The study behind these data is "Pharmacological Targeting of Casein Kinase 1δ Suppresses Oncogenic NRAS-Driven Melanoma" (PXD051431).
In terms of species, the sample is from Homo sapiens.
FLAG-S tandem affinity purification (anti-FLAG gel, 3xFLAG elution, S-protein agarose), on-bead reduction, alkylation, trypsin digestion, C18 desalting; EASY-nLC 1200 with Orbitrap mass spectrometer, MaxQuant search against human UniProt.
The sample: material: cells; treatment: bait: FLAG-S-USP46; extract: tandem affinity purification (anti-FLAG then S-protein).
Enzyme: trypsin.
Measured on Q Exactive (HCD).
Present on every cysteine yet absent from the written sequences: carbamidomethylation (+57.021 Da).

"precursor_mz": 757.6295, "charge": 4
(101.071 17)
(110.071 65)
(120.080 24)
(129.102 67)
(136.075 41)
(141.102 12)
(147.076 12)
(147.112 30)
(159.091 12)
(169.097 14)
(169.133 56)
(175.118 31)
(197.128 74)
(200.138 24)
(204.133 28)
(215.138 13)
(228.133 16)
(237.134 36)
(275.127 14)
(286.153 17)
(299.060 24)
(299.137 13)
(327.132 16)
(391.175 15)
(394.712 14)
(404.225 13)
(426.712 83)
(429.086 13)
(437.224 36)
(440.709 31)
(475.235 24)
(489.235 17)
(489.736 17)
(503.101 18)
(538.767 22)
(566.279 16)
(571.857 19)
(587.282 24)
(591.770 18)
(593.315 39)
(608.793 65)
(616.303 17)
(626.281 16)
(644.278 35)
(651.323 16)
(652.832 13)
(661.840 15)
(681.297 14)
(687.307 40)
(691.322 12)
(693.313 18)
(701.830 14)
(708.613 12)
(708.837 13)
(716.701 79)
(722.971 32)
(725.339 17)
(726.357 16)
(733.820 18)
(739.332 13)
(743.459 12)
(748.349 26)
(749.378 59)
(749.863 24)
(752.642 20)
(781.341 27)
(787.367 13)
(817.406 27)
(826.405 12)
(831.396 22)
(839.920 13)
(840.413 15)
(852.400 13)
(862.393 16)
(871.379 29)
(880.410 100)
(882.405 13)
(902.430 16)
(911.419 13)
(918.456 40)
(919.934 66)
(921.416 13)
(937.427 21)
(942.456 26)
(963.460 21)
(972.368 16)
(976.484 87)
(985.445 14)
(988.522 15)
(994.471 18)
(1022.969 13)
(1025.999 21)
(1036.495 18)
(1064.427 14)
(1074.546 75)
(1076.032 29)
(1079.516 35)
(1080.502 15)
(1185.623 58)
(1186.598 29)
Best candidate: VHKEDDGVPVICQVEHPAVTGNLQ[Deamidated]TQR (tentative, 55%); alternatively VHKEDDGVPVICQVEHPAVTGN[Deamidated]LQTQR (doubtful, 30%); alternatively VHKEDDGVPVICQVEHPAVTGNLQTQ[Deamidated]R (doubtful, 5%)
Neutral mass: 3026.489 Da
Labelled peaks (best match): 175.118 y1+ | 404.225 y3+ | 817.406 y7+ | 918.456 y8+ | 1185.623 y11+ | 593.315 y11++ | 661.840 y12++ | 726.357 y13++ | 839.920 y15++ | 919.934 y16++ | 976.484 y17++ | 651.323 y17+++ | 1025.999 y18++ | 1074.546 y19++ | 716.701 y19+++ | 237.134 b2+ | 781.341 b7+ | 391.175 b7++ | 880.410 b8+ | 440.709 b8++ | 489.235 b9++ | 538.767 b10++ | 286.153 y2-NH3+ | 652.832 y12-H2O++ | 831.396 y15-NH3++ | 911.419 y16-NH3++ | 862.393 b8-H2O+ | 101.071 Q immonium | 110.071 H immonium | 489.736 b9++ 13C